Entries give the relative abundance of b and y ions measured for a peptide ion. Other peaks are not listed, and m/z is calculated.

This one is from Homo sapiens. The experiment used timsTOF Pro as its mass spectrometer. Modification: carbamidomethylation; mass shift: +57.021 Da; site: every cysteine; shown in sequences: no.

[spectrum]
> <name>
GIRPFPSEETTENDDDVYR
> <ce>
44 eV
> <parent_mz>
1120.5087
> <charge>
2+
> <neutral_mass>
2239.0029
| M/Z | RelativeIntensity % | annotation |
| :-: | :-: | :-: |
| 327.214 | 100 | b3 |
| 437.251 | 36 | y3 |
| 552.278 | 42 | y4 |
| 667.305 | 49 | y5 |
| 1025.417 | 41 | y8 |
| 1114.553 | 53 | b10 |

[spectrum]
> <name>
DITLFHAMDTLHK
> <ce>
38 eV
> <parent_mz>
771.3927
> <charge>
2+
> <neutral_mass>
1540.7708
| M/Z | RelativeIntensity % | annotation |
| :-: | :-: | :-: |
| 284.172 | 63 | y2 |
| 397.256 | 69 | y3 |
| 498.303 | 74 | y4 |
| 613.330 | 53 | y5 |
| 727.377 | 35 | b6 |
| 744.371 | 13 | y6 |
| 798.414 | 100 | b7 |
| 815.408 | 85 | y7 |
| 929.455 | 45 | b8 |
| 952.467 | 33 | y8 |
| 1044.482 | 62 | b9 |
| 1099.535 | 37 | y9 |
| 1258.614 | 60 | b11 |
| 1313.667 | 28 | y11 |

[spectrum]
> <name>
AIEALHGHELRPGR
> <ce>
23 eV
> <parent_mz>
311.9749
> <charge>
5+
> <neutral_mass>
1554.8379
| M/Z | RelativeIntensity % | annotation |
| :-: | :-: | :-: |
| 232.140 | 54 | y2 |
| 299.693 | 63 | y5^2 |
| 329.193 | 100 | y3 |
| 364.214 | 44 | y6^2 |
| 415.219 | 48 | b8^2 |
| 432.744 | 44 | y7^2 |
| 461.254 | 97 | y8^2 |
| 485.294 | 15 | y4 |
| 529.784 | 59 | y9^2 |
| 586.326 | 53 | y10^2 |
| 598.378 | 45 | y5 |
| 692.373 | 30 | b7 |
| 727.421 | 21 | y6 |
| 864.480 | 27 | y7 |
| 921.501 | 34 | y8 |

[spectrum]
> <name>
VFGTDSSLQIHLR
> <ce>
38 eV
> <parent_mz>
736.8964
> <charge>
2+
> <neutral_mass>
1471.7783
| M/Z | RelativeIntensity % | annotation |
| :-: | :-: | :-: |
| 247.144 | 43 | b2 |
| 288.203 | 64 | y2 |
| 304.166 | 60 | b3 |
| 405.213 | 16 | b4 |
| 425.262 | 100 | y3 |
| 520.240 | 26 | b5 |
| 538.346 | 59 | y4 |
| 607.272 | 27 | b6 |
| 666.405 | 91 | y5 |
| 694.304 | 10 | b7 |
| 779.489 | 72 | y6 |
| 807.388 | 20 | b8 |
| 866.521 | 55 | y7 |
| 935.447 | 18 | b9 |
| 953.553 | 64 | y8 |
| 1048.531 | 21 | b10 |
| 1068.580 | 59 | y9 |
| 1169.627 | 9 | y10 |
| 1185.590 | 12 | b11 |
| 1226.649 | 66 | y11 |
| 1298.674 | 28 | b12 |
| 1373.717 | 5 | y12 |

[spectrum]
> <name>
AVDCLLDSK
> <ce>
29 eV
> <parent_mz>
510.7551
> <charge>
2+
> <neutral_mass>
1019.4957
| M/Z | RelativeIntensity % | annotation |
| :-: | :-: | :-: |
| 234.145 | 100 | y2 |
| 286.140 | 42 | b3 |
| 349.172 | 83 | y3 |
| 462.256 | 75 | y4 |
| 559.254 | 47 | b5 |
| 575.340 | 52 | y5 |
| 735.371 | 47 | y6 |
| 850.398 | 80 | y7 |
| 949.466 | 27 | y8 |

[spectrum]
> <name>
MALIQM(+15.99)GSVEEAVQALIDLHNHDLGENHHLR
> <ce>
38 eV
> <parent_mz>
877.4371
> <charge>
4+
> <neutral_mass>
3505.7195
| M/Z | RelativeIntensity % | annotation |
| :-: | :-: | :-: |
| 203.085 | 58 | b2 |
| 288.203 | 50 | y2 |
| 316.169 | 87 | b3 |
| 425.262 | 21 | y3 |
| 429.253 | 73 | b4 |
| 488.260 | 55 | y8^2 |
| 557.312 | 56 | b5 |
| 562.321 | 11 | y4 |
| 614.302 | 47 | y10^2 |
| 671.324 | 18 | y11^2 |
| 676.364 | 33 | y5 |
| 704.347 | 9 | b6 |
| 739.853 | 58 | y12^2 |
| 761.368 | 68 | b7 |
| 796.395 | 51 | y13^2 |
| 805.406 | 20 | y6 |
| 848.400 | 56 | b8 |
| 853.909 | 43 | y14^2 |
| 862.428 | 33 | y7 |
| 910.451 | 53 | y15^2 |
| 947.469 | 25 | b9 |
| 966.993 | 39 | y16^2 |
| 975.512 | 43 | y8 |
| 1002.512 | 100 | y17^2 |
| 1066.541 | 28 | y18^2 |
| 1076.511 | 82 | b10 |
| 1090.539 | 65 | y9 |
| 1116.075 | 75 | y19^2 |
| 1140.572 | 49 | b21^2 |
| 1151.594 | 27 | y20^2 |
| 1205.554 | 12 | b11 |
| 1216.115 | 22 | y21^2 |
| 1227.598 | 9 | y10 |
| 1266.615 | 40 | b23^2 |
| 1276.591 | 36 | b12 |
| 1280.636 | 42 | y22^2 |
| 1341.641 | 44 | y11 |
| 1375.660 | 10 | b13 |